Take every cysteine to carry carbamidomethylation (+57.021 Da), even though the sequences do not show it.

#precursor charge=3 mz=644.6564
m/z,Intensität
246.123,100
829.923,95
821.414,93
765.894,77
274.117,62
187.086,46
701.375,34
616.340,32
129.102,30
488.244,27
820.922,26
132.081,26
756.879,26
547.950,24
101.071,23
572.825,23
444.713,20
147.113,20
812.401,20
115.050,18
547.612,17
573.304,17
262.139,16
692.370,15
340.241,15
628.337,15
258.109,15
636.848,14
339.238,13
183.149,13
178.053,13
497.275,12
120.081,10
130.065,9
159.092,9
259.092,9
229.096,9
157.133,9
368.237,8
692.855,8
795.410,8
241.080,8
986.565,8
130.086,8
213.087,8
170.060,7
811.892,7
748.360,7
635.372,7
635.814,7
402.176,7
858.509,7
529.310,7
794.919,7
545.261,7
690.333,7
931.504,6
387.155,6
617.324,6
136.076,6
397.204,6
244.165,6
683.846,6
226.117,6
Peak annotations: 147.113 = y1 +K, 262.139 = y2 +D, 858.509 = y7, 986.565 = y8 +Q, 529.310 = y9^2+ +A, 572.825 = y10^2+ +S, 636.848 = y11^2+ +Q, 701.375 = y12^2+ +E, 765.894 = y13^2+ +E, 829.923 = y14^2+ +Q, 274.117 = b2 +SW, 402.176 = b3 +Q, 129.102 = y1-H2O, 130.086 = y1-NH3, 628.337 = y11-NH3^2+, 692.370 = y12-H2O^2+, 692.855 = y12-NH3^2+, 756.879 = y13-H2O^2+, 820.922 = y14-H2O^2+, 821.414 = y14-NH3^2+, 246.123 = a2, 241.080 = int EE-H2O, 258.109 = int QE, 259.092 = int EE, 101.071 = imm Q, 159.092 = imm W
Top hit: SWQEEQSAQAQRLKDK
Match confidence: 99%
Alternative assignments: none in contention
Modifications: none
Monoisotopic mass: 1930.9497 Da
Precursor mass error: -1.2 ppm
Share of listed intensity explained: 61%
Bond coverage: 10 of 15
From protein: Calcium-binding and coiled-coil domain-containing protein 1 (CALCOCO1, Q9P1Z2)
Protein positions: 305-320
Species: Homo sapiens
Observed mass: 1930.947 Da
Order not fixed by the main ion series: S1-W2, A10-K14

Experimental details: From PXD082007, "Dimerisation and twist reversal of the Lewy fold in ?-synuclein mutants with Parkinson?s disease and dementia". The origin of the sample is Homo sapiens. Experimental condition: material: brain; extract: sarkosyl-insoluble fraction; method: label-free LC-MS/MS, Q Exactive Plus. Enzymatic digestion was performed using trypsin. For these spectra the fragmentation method was HCD.